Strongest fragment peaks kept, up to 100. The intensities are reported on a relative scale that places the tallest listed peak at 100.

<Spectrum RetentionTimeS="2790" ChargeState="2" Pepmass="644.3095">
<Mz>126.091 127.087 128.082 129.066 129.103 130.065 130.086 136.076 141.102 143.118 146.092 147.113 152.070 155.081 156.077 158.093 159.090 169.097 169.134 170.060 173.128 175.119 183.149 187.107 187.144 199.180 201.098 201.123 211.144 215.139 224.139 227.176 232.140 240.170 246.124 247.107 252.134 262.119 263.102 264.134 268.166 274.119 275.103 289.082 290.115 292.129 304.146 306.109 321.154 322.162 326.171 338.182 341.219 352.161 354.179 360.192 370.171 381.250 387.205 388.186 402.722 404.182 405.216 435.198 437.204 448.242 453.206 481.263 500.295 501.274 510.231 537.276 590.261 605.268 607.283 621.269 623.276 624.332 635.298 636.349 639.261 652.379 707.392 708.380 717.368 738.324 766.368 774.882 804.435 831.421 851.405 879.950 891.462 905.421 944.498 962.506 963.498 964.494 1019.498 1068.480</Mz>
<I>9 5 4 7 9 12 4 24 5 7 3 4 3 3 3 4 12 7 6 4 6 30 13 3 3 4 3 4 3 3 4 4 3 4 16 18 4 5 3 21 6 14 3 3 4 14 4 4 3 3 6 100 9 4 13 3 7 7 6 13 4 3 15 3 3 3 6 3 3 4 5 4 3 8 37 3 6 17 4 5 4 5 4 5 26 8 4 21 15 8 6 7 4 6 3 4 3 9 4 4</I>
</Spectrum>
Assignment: QYLLM[Oxidation]P[Oxidation]GDYR
Assignment confidence: 65%
Labelled peaks:
- 136.08: Y immonium
- 158.09: y1-NH3
- 175.12: y1
- 264.13: a2
- 274.12: b2-H2O
- 275.10: b2-NH3
- 292.13: b2
- 321.15: y2-NH3
- 338.18: y2
- 387.21: b3-H2O
- 388.19: b3-NH3
- 405.22: b3
- 435.20: y3-H2O
- 453.21: y3
- 501.27: b4-NH3
- 510.23: y4
- 537.28: YLLM[Oxidation] internal
- 605.27: y5-H2O
- 623.28: y5
- 635.30: parent-H2O^2

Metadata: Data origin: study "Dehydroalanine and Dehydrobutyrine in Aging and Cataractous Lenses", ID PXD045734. The sample is from Homo sapiens. Sample conditions: material: lens fiber cells; extract: urea-insoluble fraction; lens region: inner nucleus. Cleaved with trypsin. Peptides were fragmented with HCD and the spectra were recorded on Q Exactive.